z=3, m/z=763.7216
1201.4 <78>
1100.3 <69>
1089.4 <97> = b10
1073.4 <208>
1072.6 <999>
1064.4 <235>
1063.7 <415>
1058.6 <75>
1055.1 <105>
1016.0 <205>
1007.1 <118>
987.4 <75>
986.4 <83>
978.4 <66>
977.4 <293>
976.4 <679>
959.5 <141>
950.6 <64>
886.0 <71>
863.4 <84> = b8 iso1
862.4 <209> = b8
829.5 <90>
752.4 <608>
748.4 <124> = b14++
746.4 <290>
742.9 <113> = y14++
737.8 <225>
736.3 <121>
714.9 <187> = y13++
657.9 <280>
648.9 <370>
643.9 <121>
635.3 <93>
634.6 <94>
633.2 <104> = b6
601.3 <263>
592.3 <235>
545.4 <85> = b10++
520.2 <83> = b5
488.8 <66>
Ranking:
- GEVAYID(cam)GQVLVPPGYGQDVR, probability 0.20
- (cam)-GEVAYIDGQVLVPPGYGQDVR, probability 0.05
The fragments leave the site open.
Observed mass: 2288.143 Da

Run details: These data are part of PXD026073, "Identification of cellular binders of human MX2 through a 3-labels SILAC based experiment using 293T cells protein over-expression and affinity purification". Taxon: Homo sapiens. Sample conditions: strain: 293T; material: cell lysate; extract: streptavidin affinity purification. The proteins underwent trypsin digestion. Which instrument? LTQ Orbitrap Velos. Expect fragment mass errors of up to 0.5 m/z.